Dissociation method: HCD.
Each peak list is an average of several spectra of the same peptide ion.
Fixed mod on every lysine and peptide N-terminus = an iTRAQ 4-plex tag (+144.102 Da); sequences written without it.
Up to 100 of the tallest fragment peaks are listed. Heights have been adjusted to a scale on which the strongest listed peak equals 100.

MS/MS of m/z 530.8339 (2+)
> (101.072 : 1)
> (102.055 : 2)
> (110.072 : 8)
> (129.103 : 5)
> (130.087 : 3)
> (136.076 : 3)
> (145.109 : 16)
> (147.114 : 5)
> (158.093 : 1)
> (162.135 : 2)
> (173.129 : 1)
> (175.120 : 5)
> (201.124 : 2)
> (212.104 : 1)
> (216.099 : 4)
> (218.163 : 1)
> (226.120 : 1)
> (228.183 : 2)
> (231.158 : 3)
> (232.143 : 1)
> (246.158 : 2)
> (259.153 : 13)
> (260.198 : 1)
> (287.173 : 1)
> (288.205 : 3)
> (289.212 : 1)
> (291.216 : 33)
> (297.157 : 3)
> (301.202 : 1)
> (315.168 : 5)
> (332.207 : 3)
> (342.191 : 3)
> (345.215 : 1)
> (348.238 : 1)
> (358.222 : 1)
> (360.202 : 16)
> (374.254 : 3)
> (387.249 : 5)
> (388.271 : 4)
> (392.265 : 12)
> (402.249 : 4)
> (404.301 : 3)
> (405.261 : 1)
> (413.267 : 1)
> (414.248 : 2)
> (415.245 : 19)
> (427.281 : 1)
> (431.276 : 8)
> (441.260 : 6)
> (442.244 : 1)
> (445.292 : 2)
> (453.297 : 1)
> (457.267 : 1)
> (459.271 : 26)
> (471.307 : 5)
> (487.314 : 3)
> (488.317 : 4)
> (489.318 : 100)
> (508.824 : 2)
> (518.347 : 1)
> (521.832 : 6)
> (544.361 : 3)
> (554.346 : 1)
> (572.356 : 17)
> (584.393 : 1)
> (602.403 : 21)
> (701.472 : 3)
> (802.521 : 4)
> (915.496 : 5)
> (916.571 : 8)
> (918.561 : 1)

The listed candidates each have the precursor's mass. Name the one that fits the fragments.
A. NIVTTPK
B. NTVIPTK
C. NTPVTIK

Result: B, NTVIPTK.

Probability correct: 99%
Peak assignments:
- y3, 489.318
- y1, 291.216
- b3, 459.271
- y4, 602.403
- b4, 572.356
- b2, 360.202
- whole tag, 145.109
- b1, 259.153
- y2, 392.265
- a3, 431.276
- b3-H2O, 441.260
- parent-H2O²⁺, 521.832
- y3-H2O, 471.307
- y6, 802.521
- y5, 701.472
- b2-H2O, 342.191
- a1, 231.158
- a2, 332.207
- a4, 544.361
- y2-H2O, 374.254
- TV internal, 201.124
- b3-NH3, 442.244
- TV-CO internal, 173.129
- b4-H2O, 554.346
- y4-H2O, 584.393